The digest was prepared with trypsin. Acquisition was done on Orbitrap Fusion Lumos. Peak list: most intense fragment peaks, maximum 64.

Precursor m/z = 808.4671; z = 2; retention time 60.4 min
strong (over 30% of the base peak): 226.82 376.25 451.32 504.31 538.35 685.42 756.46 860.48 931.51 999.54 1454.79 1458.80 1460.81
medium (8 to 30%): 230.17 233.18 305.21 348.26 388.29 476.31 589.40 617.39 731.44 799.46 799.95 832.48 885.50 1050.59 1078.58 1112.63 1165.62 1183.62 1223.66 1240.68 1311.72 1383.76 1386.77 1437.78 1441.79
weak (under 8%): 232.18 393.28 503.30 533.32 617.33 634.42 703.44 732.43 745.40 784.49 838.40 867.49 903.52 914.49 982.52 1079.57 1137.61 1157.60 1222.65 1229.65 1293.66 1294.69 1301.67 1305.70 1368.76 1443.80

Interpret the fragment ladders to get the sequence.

From precursor m/z 808.4671 and charge 2+, the neutral mass comes to 1614.920 Da.

From the C-terminus, the y series, with water plus one proton (19.018) as its origin:
y1 451.32: +432.30 = K(+304.21)
y2 538.35: +87.03 = S
y3 685.42: +147.07 = F
y4 756.46: +71.04 = A
y5 885.50: +129.04 = E
y6 999.54: +114.04 = N
y7 1112.63: +113.09 = L/I
y8 1240.68: +128.05 = Q
The whole peptide (MH+) lies 375.25 above the last y ion, matching A with the terminal +304.21

b ions: N-terminus first, starting mass one proton (1.007):
b1 376.25: +375.24 = A with the terminal +304.21
b2 504.31: +128.06 = Q
b3 617.39: +113.08 = L/I
b4 731.44: +114.05 = N
b5 860.48: +129.04 = E
b6 931.51: +71.03 = A
b7 1078.58: +147.07 = F
b8 1165.62: +87.04 = S
How far from the last b ion to MH+ minus water? 432.30 = K(+304.21)

[TMTpro]-AQLNEAFSK[TMTpro], calculated mass 1614.923 Da, is the peptide that was matched. The ladders do not distinguish L from I.

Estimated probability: 99%
Ion assignments: 305.21 [whole tag] | 348.26 [a1] | 376.25 [b1] | 451.32 [y1] | 476.31 [a2] | 504.31 [b2] | 538.35 [y2] | 589.40 [a3] | 617.39 [b3] | 685.42 [y3] | 703.44 [a4] | 731.44 [b4] | 756.46 [y4] | 799.46 [precursor-H2O²⁺] | 799.95 [precursor-NH3²⁺] | 832.48 [a5] | 860.48 [b5] | 867.49 [y5-H2O] | 885.50 [y5] | 903.52 [a6] | 914.49 [b6-NH3] | 931.51 [b6] | 982.52 [y6-NH3] | 999.54 [y6] | 1050.59 [a7] | 1078.58 [b7] | 1112.63 [y7] | 1165.62 [b8] | 1223.66 [y8-NH3] | 1240.68 [y8]